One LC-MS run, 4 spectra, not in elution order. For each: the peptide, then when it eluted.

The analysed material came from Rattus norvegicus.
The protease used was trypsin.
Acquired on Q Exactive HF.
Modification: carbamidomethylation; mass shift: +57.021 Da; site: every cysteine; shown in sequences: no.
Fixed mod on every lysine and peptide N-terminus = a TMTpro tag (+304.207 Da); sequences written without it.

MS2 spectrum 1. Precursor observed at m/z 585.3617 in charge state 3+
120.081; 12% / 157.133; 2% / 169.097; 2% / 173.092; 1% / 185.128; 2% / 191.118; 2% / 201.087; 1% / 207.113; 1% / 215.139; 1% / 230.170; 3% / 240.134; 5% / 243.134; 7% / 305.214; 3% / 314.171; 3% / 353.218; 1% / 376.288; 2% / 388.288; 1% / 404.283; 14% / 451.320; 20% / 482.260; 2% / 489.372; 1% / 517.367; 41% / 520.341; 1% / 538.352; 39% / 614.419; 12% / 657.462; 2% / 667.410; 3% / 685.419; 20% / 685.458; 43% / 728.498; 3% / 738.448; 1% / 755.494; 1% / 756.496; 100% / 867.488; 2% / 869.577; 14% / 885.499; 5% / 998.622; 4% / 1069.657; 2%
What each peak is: 120.081 is immonium F; 157.133 is int. AL-CO; 169.097 is int. PA; 173.092 is int. EA-CO; 185.128 is int. AL; 201.087 is int. EA; 215.139 is int. LE-CO; 240.134 is int. PAA; 243.134 is int. LE; 305.214 is tag ion; 314.171 is int. ALE; 353.218 is int. IPAA; 376.288 is a1+; 404.283 is b1+; 451.320 is y1+; 482.260 is int. PAALE; 489.372 is a2+; 517.367 is b2+; 520.341 is y2-H2O+; 538.352 is y2+; 614.419 is b3+; 657.462 is a4+; 667.410 is y3-H2O+; 685.419 is y3+; 685.458 is b4+; 728.498 is a5+; 738.448 is y4-H2O+; 756.496 is b5+; 867.488 is y5-H2O+; 869.577 is b6+; 885.499 is y5+; 998.622 is b7+; 1069.657 is b8+
Best hit: VIPAALEAFSK
Confidence: 0.99
Could also be: none in contention
Retention time: 91.1 min

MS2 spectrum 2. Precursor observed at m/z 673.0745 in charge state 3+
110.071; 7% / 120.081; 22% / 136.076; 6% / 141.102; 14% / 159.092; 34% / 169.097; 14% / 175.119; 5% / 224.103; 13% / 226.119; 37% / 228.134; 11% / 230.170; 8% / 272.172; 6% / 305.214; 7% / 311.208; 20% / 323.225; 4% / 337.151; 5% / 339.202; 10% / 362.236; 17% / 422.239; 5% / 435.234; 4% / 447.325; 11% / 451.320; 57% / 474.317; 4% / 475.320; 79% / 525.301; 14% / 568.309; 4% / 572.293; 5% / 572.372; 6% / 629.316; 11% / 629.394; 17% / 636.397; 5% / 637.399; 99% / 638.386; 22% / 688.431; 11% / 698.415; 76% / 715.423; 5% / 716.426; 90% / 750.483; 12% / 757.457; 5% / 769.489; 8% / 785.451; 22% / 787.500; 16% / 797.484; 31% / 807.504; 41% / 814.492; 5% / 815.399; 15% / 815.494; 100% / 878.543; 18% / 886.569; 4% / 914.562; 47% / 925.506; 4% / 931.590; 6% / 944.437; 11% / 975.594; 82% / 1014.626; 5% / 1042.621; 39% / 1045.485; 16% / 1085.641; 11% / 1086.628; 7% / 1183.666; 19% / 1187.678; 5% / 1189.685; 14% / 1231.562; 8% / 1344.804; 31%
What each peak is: 141.102 is int. PA-CO; 159.092 is immonium W; 169.097 is int. PA; 226.119 is int. QP; 228.134 is int. VQ; 305.214 is tag ion; 339.202 is int. PAGI; 362.236 is b1+; 447.325 is a2+; 451.320 is y1+; 475.320 is b2+; 568.309 is int. PGSVVQ; 572.372 is b3+; 629.394 is b4+; 637.399 is y2+; 688.431 is a5+; 698.415 is b5-H2O+; 716.426 is b5+; 750.483 is y3+; 787.500 is a6+; 797.484 is b6-H2O+; 807.504 is y4+; 815.494 is b6+; 878.543 is y5+; 886.569 is a7+; 914.562 is b7+; 975.594 is y6+; 1014.626 is a8+; 1042.621 is b8+; 1086.628 is y7-NH3+
Best hit: GLPGSVVQPAGIWK
Confidence: 0.99
Could also be: none in contention
Retention time: 82.2 min

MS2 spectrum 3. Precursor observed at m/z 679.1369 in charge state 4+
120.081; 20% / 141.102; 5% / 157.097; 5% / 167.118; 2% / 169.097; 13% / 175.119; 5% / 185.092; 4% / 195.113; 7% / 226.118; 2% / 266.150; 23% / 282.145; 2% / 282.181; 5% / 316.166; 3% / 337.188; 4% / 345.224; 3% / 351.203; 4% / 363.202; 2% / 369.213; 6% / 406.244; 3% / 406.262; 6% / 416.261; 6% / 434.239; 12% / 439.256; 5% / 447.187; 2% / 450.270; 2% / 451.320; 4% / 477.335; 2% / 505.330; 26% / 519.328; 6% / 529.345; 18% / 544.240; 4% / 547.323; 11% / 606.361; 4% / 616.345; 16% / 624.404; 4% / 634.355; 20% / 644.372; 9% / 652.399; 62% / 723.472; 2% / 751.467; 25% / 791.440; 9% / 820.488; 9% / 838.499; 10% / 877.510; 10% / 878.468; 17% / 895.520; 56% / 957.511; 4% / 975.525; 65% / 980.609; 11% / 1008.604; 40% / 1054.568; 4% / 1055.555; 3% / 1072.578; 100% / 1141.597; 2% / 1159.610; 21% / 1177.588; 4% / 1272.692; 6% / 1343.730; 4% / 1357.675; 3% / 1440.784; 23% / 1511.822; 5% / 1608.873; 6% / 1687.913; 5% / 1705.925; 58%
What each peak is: 120.081 is immonium F; 141.102 is int. PA-CO; 157.097 is int. SP-CO; 167.118 is int. PP-CO; 169.097 is int. PA; 175.119 is y1+; 185.092 is int. SP; 195.113 is int. PP; 266.150 is int. PPA; 282.145 is int. SPP; 282.181 is int. PAL; 337.188 is int. PAPA; 345.224 is y3+; 363.202 is int. PPAP; 369.213 is int. PALS; 406.262 is b1+; 416.261 is y4+; 434.239 is int. PPAPA; 447.187 is int. PSFD; 450.270 is int. PAPAL; 477.335 is a2+; 505.330 is b2+; 529.345 is y5+; 544.240 is int. PPSFD; 547.323 is int. PPAPAL; 624.404 is a3+; 644.372 is y6+; 652.399 is b3+; 723.472 is a4+; 751.467 is b4+; 791.440 is y7+; 820.488 is b5-H2O+; 838.499 is b5+; 877.510 is b6-H2O+; 878.468 is y8+; 895.520 is b6+; 957.511 is y9-H2O+; 975.525 is y9+; 980.609 is a7+; 1008.604 is b7+; 1054.568 is y10-H2O+; 1055.555 is y10-NH3+; 1072.578 is y10+; 1141.597 is y11-H2O+; 1159.610 is y11+; 1272.692 is y12+; 1343.730 is y13+; 1440.784 is y14+; 1511.822 is y15+; 1608.873 is y16+; 1687.913 is y17-H2O+; 1705.925 is y17+
Best hit: TVFVSGLPPAPALSPPSFDLAGLR
Confidence: 0.99
Could also be: none in contention
Retention time: 102.5 min

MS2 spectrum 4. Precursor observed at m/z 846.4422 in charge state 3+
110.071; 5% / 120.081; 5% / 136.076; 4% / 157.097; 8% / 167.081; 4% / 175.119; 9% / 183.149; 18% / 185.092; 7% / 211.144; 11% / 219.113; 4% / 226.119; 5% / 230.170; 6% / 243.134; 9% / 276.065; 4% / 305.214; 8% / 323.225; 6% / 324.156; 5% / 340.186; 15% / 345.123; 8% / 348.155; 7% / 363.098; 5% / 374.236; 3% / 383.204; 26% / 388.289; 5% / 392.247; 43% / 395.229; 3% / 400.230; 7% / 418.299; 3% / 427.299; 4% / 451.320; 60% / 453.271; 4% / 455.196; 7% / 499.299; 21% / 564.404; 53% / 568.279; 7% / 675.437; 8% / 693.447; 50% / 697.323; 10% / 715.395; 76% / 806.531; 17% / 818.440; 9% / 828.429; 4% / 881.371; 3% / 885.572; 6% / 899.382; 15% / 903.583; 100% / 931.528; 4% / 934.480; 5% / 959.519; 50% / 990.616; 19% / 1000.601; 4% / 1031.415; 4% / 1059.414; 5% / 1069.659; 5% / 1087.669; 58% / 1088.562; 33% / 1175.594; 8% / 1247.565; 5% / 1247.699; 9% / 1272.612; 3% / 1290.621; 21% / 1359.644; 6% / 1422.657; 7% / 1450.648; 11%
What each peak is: 157.097 is int. PS-CO; 167.081 is int. PS-H2O; 183.149 is int. PL-CO; 185.092 is int. PS; 211.144 is int. PL; 243.134 is int. LE; 276.065 is int. DC; 305.214 is tag ion; 324.156 is int. PPE; 340.186 is int. PLE; 345.123 is int. CPS; 363.098 is int. SDC; 392.247 is b1+; 395.229 is int. PSPL; 451.320 is y1+; 453.271 is int. PLEL; 455.196 is int. PPEM; 564.404 is y2+; 568.279 is int. PPEML; 675.437 is y3-H2O+; 693.447 is y3+; 697.323 is int. PPEMLE; 715.395 is b4+; 806.531 is y4+; 828.429 is b5-H2O+; 885.572 is y5-H2O+; 903.583 is y5+; 931.528 is a6+; 959.519 is b6+; 990.616 is y6+; 1069.659 is y7-H2O+; 1087.669 is y7+; 1088.562 is b7+; 1175.594 is b8+; 1247.699 is y8+; 1272.612 is b9-H2O+; 1290.621 is b9+; 1422.657 is a10+; 1450.648 is b10+
Best hit: SPPEMLESDCPSPLELK
Confidence: 0.99
Could also be: none in contention
Retention time: 82.2 min